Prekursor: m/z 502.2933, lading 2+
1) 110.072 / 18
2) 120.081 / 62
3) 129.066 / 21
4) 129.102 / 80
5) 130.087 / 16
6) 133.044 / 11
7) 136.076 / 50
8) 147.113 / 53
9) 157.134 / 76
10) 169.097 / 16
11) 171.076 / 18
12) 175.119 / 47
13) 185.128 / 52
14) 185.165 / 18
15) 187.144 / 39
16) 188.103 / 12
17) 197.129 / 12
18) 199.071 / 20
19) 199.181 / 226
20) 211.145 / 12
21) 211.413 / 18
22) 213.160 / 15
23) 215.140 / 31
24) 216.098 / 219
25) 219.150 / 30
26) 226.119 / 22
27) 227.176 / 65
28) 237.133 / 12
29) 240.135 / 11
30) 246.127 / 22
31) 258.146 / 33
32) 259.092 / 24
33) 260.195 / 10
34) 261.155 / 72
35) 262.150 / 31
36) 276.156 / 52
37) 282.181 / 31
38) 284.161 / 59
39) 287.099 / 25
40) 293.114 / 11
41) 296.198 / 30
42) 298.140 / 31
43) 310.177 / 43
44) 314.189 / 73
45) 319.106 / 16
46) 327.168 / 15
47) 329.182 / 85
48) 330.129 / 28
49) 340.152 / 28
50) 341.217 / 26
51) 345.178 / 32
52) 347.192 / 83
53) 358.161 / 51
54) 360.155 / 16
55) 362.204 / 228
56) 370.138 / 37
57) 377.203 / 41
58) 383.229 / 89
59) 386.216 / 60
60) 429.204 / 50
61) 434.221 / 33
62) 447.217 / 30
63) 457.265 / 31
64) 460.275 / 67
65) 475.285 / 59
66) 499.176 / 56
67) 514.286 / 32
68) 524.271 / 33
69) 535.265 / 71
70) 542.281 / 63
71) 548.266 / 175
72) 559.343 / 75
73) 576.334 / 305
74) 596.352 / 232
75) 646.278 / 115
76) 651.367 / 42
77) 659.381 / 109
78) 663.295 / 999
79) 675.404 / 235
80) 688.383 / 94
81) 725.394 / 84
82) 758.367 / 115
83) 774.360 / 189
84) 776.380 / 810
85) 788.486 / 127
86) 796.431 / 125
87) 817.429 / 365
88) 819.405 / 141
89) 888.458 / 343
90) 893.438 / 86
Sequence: TNLVTITNK
Certainty: 99%
Modified residues: none
Chemical formula: C43H78N12O15
Mass error: +1.1 ppm
Share of listed intensity explained: 19%
Bond coverage: 7 of 8
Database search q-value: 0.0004
From protein: PCI domain-containing protein (PPAR00522_LOCUS13665, A0A7S0YIT4)
Position in protein: 211-219
Neutral mass: 1002.572 Da
Residues whose order the peaks leave open: T1-N2
Fragment ions: y(1)-H2O 129.102, y(1)-NH3 130.087, y(1) 147.113, a(2) 188.103, b(2)-NH3 199.071, b(2) 216.098, y(2) 261.155, b(3) 329.182, y(3)-NH3 345.178, y(3) 362.204, y(4) 475.285, y(5) 576.334, y(6) 675.404, y(7) 788.486

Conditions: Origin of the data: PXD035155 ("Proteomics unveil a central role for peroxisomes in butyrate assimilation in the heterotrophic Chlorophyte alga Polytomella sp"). The biological source of the sample is Polytomella sp. SAG 198.80. Sample details: strain: SAG 198.80; material: cells; medium: HBP medium with butyrate (1 gC/L); time: exponential growth phase. Cleaved with trypsin. The instrument in this experiment was Q Exactive HF.